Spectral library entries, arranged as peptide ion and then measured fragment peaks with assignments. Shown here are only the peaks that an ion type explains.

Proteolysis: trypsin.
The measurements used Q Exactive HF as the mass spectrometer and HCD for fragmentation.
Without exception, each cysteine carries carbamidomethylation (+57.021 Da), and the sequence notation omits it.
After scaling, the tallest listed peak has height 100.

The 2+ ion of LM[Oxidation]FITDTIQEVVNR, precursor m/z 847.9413
101.071=3.9% [Q immonium],120.080=19.7% [F immonium],175.118=16.8% [y1],197.127=18.0% [b2-CH4SO],215.138=4.3% [int(IT)],
233.164=14.7% [int(FI-CO)],261.126=100.0% [b2],261.157=5.7% [int(FI)],267.115=6.0% [int(M[Oxidation]F-CO)],272.133=4.6% [y2-NH3],
289.160=11.2% [y2],295.109=9.2% [int(M[Oxidation]F)],344.196=13.1% [b3-CH4SO],388.228=14.3% [y3],390.182=4.4% [b3-H2O],
408.193=58.5% [b3],487.297=11.4% [y4],493.282=8.7% [a4],521.277=3.8% [b4],616.339=9.2% [y5],
727.377=3.2% [y6-NH3],744.397=21.7% [y6],857.480=11.5% [y7],958.528=23.5% [y8],1073.553=21.1% [y9],
1156.589=5.2% [y10-H2O],1174.601=67.9% [y10],1287.684=20.6% [y11],1434.754=35.3% [y12]
P(correct): 99%